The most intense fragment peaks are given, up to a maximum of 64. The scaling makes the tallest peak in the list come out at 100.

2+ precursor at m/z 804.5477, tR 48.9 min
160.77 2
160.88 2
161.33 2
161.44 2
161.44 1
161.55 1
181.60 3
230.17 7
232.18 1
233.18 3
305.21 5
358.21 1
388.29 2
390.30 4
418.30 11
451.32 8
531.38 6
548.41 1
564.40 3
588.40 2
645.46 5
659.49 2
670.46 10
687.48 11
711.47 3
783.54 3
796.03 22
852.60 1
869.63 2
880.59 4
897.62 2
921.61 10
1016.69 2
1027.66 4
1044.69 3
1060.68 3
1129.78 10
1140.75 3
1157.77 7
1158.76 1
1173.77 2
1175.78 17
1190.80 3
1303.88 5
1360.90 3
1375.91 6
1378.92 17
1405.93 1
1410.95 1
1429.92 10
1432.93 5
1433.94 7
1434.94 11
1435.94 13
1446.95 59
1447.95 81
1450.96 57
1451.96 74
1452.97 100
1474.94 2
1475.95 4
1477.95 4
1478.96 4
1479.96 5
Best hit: [TMTpro]-IIRPIFLK[TMTpro], 50%; or [TMTpro]-LLRPLFIK[TMTpro], 50%
Leucine and isoleucine cannot be told apart here.
Neutral mass: 1607.081 Da
Ion assignments, assuming the first:
y_1: 451.32
y_2: 564.40
y_3: 711.47
y_5: 921.61
y_7: 1190.80
b_1: 418.30
b_2: 531.38
b_3: 687.48
b_5: 897.62
b_6: 1044.69
b_7: 1157.77
y_6-17: 1060.68
y_7-17: 1173.77
b_3-17: 670.46
b_5-17: 880.59
b_6-17: 1027.66
b_7-17: 1140.75
a_1: 390.30
a_3: 659.49
a_5: 869.63
a_6: 1016.69
a_7: 1129.78
precursor-17^2: 796.03
cleaved tag: 305.21

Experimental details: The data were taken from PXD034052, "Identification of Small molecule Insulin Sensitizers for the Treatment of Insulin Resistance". Sample species: Mus musculus. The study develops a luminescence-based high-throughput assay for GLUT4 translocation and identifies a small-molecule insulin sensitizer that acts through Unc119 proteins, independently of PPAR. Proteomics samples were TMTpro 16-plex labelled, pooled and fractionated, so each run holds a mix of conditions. Sample details: multiplex: pooled TMTpro-16plex channels of mixed experimental conditions. Digestion enzyme: trypsin. Note that the data were acquired on Orbitrap Eclipse with HCD fragmentation.